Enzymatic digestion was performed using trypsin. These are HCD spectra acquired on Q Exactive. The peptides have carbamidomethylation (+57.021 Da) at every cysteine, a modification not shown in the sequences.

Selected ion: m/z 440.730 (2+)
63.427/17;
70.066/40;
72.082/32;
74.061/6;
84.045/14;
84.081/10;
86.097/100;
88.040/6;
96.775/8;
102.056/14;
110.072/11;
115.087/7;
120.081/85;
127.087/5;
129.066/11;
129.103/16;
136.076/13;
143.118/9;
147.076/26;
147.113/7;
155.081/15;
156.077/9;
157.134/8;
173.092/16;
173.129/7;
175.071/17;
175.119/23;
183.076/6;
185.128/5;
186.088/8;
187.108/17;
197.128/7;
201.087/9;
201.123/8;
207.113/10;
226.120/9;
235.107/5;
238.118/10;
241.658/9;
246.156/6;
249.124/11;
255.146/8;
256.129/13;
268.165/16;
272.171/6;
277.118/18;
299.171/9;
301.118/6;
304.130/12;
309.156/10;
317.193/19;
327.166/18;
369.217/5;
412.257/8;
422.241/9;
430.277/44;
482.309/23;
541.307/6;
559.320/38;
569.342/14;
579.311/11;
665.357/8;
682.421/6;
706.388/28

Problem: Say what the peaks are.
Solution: 175.119 -> y1 +R | 246.156 -> y2 +A | 317.193 -> y3 +A | 430.277 -> y4 +L | 559.320 -> y5 +E | 706.388 -> y6 +F | 175.071 -> b2 +SS | 541.307 -> y5-H2O | 304.130 -> b3-H2O | 147.076 -> a2 | 157.134 -> int. LA-CO | 185.128 -> int. LA | 207.113 -> int. SF-CO | 235.107 -> int. SF | 249.124 -> int. FE-CO | 277.118 -> int. FE | 84.045 -> imm. E-H2O | 86.097 -> imm. L/I | 102.056 -> imm. E | 120.081 -> imm. F

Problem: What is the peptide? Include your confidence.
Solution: SSFELAAR, 0.99

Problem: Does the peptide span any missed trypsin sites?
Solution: None.

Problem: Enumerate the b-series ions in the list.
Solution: b2.